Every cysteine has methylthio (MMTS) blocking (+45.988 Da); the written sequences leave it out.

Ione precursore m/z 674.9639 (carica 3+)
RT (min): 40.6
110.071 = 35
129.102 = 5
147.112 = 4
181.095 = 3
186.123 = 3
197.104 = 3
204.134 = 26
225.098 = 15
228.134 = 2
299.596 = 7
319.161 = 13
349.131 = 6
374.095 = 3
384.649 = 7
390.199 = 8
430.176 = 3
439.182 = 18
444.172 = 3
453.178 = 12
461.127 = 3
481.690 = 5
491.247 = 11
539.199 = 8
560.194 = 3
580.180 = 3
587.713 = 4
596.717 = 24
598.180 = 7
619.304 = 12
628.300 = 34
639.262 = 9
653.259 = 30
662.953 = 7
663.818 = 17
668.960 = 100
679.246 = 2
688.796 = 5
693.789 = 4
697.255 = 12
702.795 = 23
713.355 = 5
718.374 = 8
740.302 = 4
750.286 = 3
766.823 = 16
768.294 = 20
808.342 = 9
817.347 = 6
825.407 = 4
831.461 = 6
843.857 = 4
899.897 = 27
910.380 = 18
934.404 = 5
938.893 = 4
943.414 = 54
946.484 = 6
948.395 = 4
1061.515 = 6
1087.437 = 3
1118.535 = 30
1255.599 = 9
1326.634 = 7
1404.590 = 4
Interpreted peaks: 110.07 is imm(H), 129.10 is y1-H2O+, 147.11 is y1+, 186.12 is y2-H2O+, 197.10 is a2+, 204.13 is y2+, 225.10 is b2+, 228.13 is int VQ, 299.60 is b5++, 319.16 is y3+, 349.13 is b6++, 374.10 is b3+, 384.65 is b7++, 390.20 is y4+, 444.17 is b8-H2O++, 453.18 is b8++, 461.13 is b4+, 481.69 is b9++, 491.25 is y5+, 539.20 is b10++, 580.18 is b5-H2O+, 587.71 is b11-H2O++, 596.72 is b11++, 598.18 is b5+, 619.30 is y6+, 628.30 is y12++, 653.26 is b12++, 663.82 is y13++, 668.96 is parent-H2O+++, 679.25 is b6-H2O+, 693.79 is b13-H2O++, 697.26 is b6+, 702.80 is b13++, 713.36 is y14++, 718.37 is y7+, 740.30 is a7+, 750.29 is b7-H2O+, 766.82 is b14++, 768.29 is b7+, 808.34 is b15-H2O++, 817.35 is b15++, 825.41 is y16++, 831.46 is y8+, 843.86 is b16-H2O++, 899.90 is y17++, 910.38 is b17++, 934.40 is y18-H2O++, 938.89 is b18++, 943.41 is y18++, 946.48 is y9+, 1061.52 is y10+, 1118.54 is y11+, 1255.60 is y12+, 1326.63 is y13+, 1404.59 is b13+
First choice: HSCSHVAHGDDLVQTADGK (high)
Molecular formula: C81H127N27O30S2; Calculated mass: 2021.8684 Da; Precursor mass error: +0.7 ppm; Backbone bonds with an ion: 18 of 18; Residues whose order the peaks leave open: none

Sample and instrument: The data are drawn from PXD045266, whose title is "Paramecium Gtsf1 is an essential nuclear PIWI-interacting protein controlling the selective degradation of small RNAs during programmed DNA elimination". The sample analysed here came from Paramecium triaurelia. Sample conditions: strain: 51; material: whole cells; time: about 1.5 h before onset of autogamy; extract: anti-FLAG immunoprecipitation. The protein sample was treated with trypsin for digestion. Instrument = LTQ Orbitrap Elite.